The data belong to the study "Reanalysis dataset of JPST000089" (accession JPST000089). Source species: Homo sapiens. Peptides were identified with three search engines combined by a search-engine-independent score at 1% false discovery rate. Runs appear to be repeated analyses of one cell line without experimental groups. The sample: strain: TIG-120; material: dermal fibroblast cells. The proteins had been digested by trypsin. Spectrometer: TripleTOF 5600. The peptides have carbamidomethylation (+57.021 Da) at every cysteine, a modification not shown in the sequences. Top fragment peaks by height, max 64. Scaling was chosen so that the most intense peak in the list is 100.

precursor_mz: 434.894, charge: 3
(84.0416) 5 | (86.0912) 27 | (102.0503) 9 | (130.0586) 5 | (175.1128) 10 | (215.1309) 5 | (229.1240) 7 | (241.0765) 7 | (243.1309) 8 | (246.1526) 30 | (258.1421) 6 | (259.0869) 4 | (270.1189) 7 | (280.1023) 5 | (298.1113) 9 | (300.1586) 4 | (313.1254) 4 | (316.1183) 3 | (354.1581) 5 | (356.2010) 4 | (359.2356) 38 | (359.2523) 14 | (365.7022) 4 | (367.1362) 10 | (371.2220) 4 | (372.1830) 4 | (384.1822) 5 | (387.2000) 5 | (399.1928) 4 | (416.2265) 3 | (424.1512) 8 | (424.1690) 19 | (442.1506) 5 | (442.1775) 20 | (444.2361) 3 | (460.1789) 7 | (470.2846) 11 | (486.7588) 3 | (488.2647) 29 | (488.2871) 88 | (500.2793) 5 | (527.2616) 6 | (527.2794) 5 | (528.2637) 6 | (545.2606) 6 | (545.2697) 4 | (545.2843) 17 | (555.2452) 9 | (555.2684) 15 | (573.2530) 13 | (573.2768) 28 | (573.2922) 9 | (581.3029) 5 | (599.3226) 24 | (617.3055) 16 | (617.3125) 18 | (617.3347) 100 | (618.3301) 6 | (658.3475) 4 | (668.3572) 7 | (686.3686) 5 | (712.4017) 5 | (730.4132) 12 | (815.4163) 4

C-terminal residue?
R (arginine).

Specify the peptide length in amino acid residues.
11 amino acid residues.

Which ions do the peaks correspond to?
246.1526 = y2 +AR, 359.2356 = y3 +L, 488.2871 = y4 +E, 617.3347 = y5 +E, 730.4132 = y6 +L, 365.7022 = y6²⁺, 460.1789 = b4, 573.2768 = b5 +L, 599.3226 = y5-H2O, 300.1586 = y5-H2O²⁺, 712.4017 = y6-H2O, 442.1775 = b4-H2O, 555.2452 = b5-H2O, 545.2697 = a5, 258.1421 = int SGL

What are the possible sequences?
EWSGLLEELAR
Est. probability: 99%

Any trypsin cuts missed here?
No missed sites.

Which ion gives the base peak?
At m/z 617.3347: y5, corresponding to the last 5 residues (EELAR), charge 1+.